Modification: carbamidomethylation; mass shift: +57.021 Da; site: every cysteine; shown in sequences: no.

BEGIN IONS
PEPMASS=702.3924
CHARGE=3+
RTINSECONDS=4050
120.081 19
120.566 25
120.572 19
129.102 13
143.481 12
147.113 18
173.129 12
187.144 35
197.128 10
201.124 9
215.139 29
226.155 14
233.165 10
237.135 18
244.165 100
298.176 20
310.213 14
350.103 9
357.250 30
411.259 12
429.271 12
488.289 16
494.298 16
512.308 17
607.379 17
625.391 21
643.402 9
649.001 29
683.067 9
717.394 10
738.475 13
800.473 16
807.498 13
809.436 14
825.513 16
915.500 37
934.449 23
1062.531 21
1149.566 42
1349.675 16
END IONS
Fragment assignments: y1 = 147.113 | y2 = 244.165 | y3 = 357.250 | y4 = 488.289 | y7 = 800.473 | y8 = 915.500 | y9 = 1062.531 | y10 = 1149.566 | y12 = 1349.675 | b2 = 215.139 | b4 = 429.271 | b6 = 643.402 | y1-H2O = 129.102 | y2-H2O = 226.155 | b2-H2O = 197.128 | b3-H2O = 310.213 | b4-H2O = 411.259 | b5-H2O = 512.308 | b6-H2O = 625.391 | b7-H2O = 738.475 | b8-H2O = 825.513 | a2 = 187.144 | int. LS-CO = 173.129 | int. LS = 201.124 | int. SM(ox)D = 350.103
Match: LTITTILSLSM(ox)DVNVMLPK, probability 99%
Mods: oxidation on M11; Molecular formula: C93H165N21O29S2; Precursor mass error: +1.4 ppm; Bond coverage: 12 of 18; Source protein: Condensin complex subunit 1 (dpy-28, Q9U2M1); Position in protein: 954-972; Precursor neutral mass: 2104.155 Da

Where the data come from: The specimen is from Caenorhabditis elegans. Conditions of this sample: treatment: BS3 cross-linking; dose: 0.5 mM BS3; extract: in-gel trypsin digest of cross-linked bands. The protease here was trypsin. The instrument used was Orbitrap Ascend.